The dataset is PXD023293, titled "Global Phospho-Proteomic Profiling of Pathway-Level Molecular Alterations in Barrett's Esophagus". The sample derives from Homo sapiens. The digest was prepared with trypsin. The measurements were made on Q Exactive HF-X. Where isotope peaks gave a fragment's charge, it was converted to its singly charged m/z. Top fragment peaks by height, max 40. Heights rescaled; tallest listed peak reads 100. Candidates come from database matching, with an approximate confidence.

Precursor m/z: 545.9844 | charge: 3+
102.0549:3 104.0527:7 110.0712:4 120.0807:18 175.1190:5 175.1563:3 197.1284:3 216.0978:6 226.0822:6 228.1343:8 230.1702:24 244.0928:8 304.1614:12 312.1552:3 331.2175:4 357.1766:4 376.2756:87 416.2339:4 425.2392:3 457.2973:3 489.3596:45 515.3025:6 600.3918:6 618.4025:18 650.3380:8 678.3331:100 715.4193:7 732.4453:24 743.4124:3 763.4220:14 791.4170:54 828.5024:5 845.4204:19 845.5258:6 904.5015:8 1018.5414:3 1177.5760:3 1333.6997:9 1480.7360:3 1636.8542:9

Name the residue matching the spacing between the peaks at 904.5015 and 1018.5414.
A gap of 114.0399 fits asparagine (N), residue mass 114.0429.

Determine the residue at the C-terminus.
K, lysine.

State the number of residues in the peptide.
10 residues long.

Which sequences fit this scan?
(tmt)-TTDMILNEIK(tmt)
Confidence: confident
Other candidates: n/a

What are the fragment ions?
b4 = 678.3331, y1 = 376.2756, b5 = 791.4170, y2 = 489.3596, whole tag = 230.1702, y4 = 732.4453, y3 = 618.4025, a5 = 763.4220, b6 = 904.5015, NE internal = 244.0928, a4 = 650.3380, LN internal = 228.1343, y4-NH3 = 715.4193, imm. M = 104.0527, NE-H2O internal = 226.0822, y5 = 845.5258, NE-CO internal = 216.0978, y3-H2O = 600.3918, y5-NH3 = 828.5024, b1 = 331.2175, LNE internal = 357.1766, imm. E = 102.0549, b7 = 1018.5414

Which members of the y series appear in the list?
y1, y2, y3, y4 and y5.

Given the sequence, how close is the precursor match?
Against the calculated m/z of 545.9846, the error is -0.3 ppm.

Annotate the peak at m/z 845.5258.
Assignment for m/z 845.5258: y5, i.e. the last 5 residues (LNEIK), charge 1+.

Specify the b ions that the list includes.
b1, b4, b5, b6 and b7.